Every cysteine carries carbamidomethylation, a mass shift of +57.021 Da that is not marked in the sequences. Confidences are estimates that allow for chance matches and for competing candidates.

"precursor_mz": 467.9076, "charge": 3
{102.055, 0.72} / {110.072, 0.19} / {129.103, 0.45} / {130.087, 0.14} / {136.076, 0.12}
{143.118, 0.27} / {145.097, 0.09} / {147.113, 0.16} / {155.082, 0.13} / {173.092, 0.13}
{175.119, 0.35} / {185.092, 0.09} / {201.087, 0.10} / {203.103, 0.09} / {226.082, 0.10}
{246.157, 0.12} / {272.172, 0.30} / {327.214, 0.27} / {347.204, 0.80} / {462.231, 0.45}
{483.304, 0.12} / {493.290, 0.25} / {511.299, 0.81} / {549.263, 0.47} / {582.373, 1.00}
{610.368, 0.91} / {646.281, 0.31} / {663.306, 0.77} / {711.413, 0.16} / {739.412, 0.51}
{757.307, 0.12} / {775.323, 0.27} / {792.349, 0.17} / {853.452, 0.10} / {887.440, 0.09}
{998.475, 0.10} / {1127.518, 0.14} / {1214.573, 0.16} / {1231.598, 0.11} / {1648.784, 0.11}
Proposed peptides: {"AVRPSVENSDTAR": 0.99}
Mods: none
Precursor error: +0.1 ppm
Explained intensity: 81%
Bonds covered: 10 of 12
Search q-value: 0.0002
Taxon: Trypanosoma brucei
Observed mass: 1400.701 Da
Stretches of unproven order: A1-V2, P4-S5
Marked peaks:
- imm E, 102.055
- a2, 143.118
- internal TA-CO, 145.097
- internal TA-H2O, 155.082
- internal TA, 173.092
- y1, 175.119
- internal PS, 185.092
- y2, 246.157
- b3, 327.214
- y3, 347.204
- y4, 462.231
- a5, 483.304
- b5-H2O, 493.290
- b5, 511.299
- y5, 549.263
- a6, 582.373
- b6, 610.368
- y6-NH3, 646.281
- y6, 663.306
- a7, 711.413
- b7, 739.412
- y7-NH3, 775.323
- y7, 792.349
- b8, 853.452
- y11-NH3, 1214.573
- y11, 1231.598

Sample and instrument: The analysed material came from Trypanosoma brucei. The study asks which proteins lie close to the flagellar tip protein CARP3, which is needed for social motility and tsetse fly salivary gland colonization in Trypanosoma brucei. The protease here was trypsin. Spectra from Q Exactive. Fragment m/z values are singly charged equivalents where a charge could be assigned, and as recorded otherwise.